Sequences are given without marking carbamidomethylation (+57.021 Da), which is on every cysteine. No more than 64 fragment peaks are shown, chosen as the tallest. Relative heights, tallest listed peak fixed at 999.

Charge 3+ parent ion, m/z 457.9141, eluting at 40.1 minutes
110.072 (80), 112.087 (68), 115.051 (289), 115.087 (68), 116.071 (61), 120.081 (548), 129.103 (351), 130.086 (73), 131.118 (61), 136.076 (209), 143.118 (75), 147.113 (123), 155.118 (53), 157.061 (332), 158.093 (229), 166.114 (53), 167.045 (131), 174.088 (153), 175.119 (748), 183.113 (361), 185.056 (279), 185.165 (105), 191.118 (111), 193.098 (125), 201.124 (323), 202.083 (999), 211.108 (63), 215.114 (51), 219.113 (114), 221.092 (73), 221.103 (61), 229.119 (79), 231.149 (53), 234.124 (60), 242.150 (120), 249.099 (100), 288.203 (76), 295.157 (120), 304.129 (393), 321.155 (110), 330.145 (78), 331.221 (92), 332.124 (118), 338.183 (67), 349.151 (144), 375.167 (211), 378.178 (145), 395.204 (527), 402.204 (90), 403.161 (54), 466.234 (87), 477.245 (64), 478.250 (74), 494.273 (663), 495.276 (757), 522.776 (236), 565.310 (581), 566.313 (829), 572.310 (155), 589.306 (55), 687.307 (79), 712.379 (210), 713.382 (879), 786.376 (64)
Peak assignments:
y1	175.119
a2	201.124
y8^2	522.776
y1-NH3	158.093
y9^2	572.310
y4^2	295.157
y2	331.221
y6^2	402.204
y7^2	466.234
y5-NH3	687.307
b2	229.119
R-NH3 immonium	112.087
y6-NH3	786.376
b2-H2O	211.108
y4	589.306
y2^2	166.114
Putative peptide: EVVLQVDEERR
Assignment confidence: 99%
Molecular formula: C57H98N18O21; Monoisotopic mass: 1370.7154 Da; Error: +3.7 ppm; Backbone bonds with an ion: 7 of 10; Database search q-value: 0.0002; Protein: Myosin-14 (Myh14, Q6URW6); Position in protein: 1874-1884; Species: Mus musculus

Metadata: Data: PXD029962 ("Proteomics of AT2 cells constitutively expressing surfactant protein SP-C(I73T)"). Species of origin: Mus musculus. Sample conditions: strain: C57BL/6J; material: isolated lung alveolar type 2 cells; genotype: Sftpc I73T knock-in with Emc3 deletion in AT2 cells (I73T/CreERT;Emc3 flox/flox). Peptides were generated by digestion with trypsin. Spectra from Q Exactive HF, fragmentation method HCD.